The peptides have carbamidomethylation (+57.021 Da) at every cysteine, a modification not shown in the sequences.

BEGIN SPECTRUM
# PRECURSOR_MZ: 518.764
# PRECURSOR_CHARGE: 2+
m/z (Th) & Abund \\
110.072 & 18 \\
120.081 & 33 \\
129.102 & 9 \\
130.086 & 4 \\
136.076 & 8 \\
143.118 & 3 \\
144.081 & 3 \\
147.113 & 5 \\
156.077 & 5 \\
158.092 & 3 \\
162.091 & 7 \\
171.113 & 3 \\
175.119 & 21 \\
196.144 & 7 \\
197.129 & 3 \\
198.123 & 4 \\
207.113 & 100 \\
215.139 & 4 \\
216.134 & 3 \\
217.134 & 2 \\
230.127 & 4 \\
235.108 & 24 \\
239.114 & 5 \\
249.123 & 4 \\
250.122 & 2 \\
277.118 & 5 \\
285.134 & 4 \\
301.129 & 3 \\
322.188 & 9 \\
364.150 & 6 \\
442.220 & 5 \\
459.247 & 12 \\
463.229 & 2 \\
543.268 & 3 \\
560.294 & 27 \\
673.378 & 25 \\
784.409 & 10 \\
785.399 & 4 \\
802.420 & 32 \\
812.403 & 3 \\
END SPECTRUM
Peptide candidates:
1. SFELTHFR (99%)
PTMs: none; Monoisotopic mass: 1035.5138 Da; Bonds covered: 6 of 7; Observed mass: 1035.513 Da
Fragment annotation:
- 207.113: a2
- 120.081: immonium F
- 802.420: y6
- 560.294: y4
- 673.378: y5
- 235.108: b2
- 175.119: y1
- 110.072: immonium H
- 459.247: y3
- 784.409: y6-H2O
- 322.188: y2
- 364.150: b3
- 277.118: internal-FE
- 442.220: y3-NH3
- 239.114: internal-TH
- 215.139: internal-LT
- 785.399: y6-NH3
- 249.123: internal-FE-CO
- 285.134: internal-HF
- 197.129: internal-LT-H2O
- 158.092: y1-NH3
- 543.268: y4-NH3

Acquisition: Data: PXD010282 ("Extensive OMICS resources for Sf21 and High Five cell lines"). The study covers Spodoptera frugiperda and Trichoplusia ni. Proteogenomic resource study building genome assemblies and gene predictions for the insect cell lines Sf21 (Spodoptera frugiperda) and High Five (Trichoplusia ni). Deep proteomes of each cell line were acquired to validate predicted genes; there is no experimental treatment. Sample details: strain: Sf21; material: cells; extract: tryptic peptides, high pH reversed-phase prefractionated; method: MaxQuant Andromeda peak list, HCD FTMS. The digest was prepared with trypsin. Fragments with a clear isotope pattern were recalculated as singly charged ions.